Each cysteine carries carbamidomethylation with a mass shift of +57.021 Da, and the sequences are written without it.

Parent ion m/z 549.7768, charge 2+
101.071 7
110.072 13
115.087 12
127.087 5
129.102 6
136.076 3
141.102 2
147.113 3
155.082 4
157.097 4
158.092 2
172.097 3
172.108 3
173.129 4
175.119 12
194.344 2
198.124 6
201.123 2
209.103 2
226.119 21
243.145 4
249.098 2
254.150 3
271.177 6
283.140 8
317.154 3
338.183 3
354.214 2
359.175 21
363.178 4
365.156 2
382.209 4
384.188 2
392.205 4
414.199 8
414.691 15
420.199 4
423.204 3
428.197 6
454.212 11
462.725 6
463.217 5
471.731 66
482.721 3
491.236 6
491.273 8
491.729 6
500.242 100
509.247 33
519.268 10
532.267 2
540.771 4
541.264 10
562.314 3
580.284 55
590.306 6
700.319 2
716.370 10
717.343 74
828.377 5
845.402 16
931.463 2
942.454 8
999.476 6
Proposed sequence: VGPQHAGNYR (confidence 0.99)
PTMs: none
Calculated monoisotopic mass: 1097.5366 Da
Precursor mass error: +2.2 ppm
Share of listed intensity explained: 87%
Backbone bonds with an ion: 8 of 9
Protein's organism: Homo sapiens
Identified fragments:
101.071 Q immonium
110.072 H immonium
127.087 internal GP-28
129.102 a2
136.076 Y immonium
155.082 internal GP
157.097 b2
158.092 y1-17
175.119 y1
198.124 internal PQ-28
209.103 internal HA
226.119 internal PQ
254.150 b3
283.140 internal GPQ
338.183 y2
354.214 a4
359.175 y6^2
363.178 internal PQH
382.209 b4
414.691 y7-17^2
420.199 internal GPQH
423.204 y7^2
454.212 b9-17^2
463.217 y8-17^2
471.731 y8^2
491.236 y4-18
491.273 a5
491.729 y9-17^2
500.242 y9^2
509.247 y4
519.268 b5
540.771 prec-18^2
541.264 prec-17^2
562.314 a6
580.284 y5
590.306 b6
700.319 y6-17
717.343 y6
828.377 y7-17
845.402 y7
942.454 y8
999.476 y9

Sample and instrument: Source species: Homo sapiens. Experimental condition: material: blood plasma. These are HCD spectra.